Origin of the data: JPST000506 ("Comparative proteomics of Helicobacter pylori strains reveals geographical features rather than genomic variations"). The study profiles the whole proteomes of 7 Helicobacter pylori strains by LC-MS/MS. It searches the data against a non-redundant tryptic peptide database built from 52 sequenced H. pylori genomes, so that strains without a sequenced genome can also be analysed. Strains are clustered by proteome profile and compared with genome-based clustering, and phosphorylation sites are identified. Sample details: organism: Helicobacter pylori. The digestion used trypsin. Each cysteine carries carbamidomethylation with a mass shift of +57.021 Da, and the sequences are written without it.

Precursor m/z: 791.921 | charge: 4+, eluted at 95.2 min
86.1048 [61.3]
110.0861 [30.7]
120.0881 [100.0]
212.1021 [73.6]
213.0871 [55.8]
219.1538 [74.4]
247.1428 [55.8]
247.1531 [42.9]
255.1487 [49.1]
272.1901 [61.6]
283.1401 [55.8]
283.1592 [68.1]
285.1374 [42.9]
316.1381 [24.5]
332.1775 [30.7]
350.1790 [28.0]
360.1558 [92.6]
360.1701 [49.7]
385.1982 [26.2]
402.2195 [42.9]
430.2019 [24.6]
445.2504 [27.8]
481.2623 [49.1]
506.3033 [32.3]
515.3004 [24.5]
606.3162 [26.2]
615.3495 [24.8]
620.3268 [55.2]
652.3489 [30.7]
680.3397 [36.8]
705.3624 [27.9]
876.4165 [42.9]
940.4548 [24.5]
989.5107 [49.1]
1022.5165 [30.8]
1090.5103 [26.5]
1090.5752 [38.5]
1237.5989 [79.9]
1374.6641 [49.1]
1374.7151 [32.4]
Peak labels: 219.1538 = a2 | 247.1428 = b2 | 255.1487 = y2-NH3 | 283.1401 = int(PNA) | 360.1558 = int(FPD) | 430.2019 = y8-NH3++ | 620.3268 = y5 | 680.3397 = int(PNAFLH) | 705.3624 = b6 | 876.4165 = y8 | 940.4548 = y25+++ | 989.5107 = y9 | 1022.5165 = b9 | 1090.5752 = y10 | 1237.5989 = y11 | 1374.7151 = y12
Rank 1: VFVFPDFLGLLPNAFLHFTLGAQNAYPR
P(correct): 0.90
Explained intensity: 43% | Bond coverage: 10 of 27 | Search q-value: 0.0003 | Species: Helicobacter pylori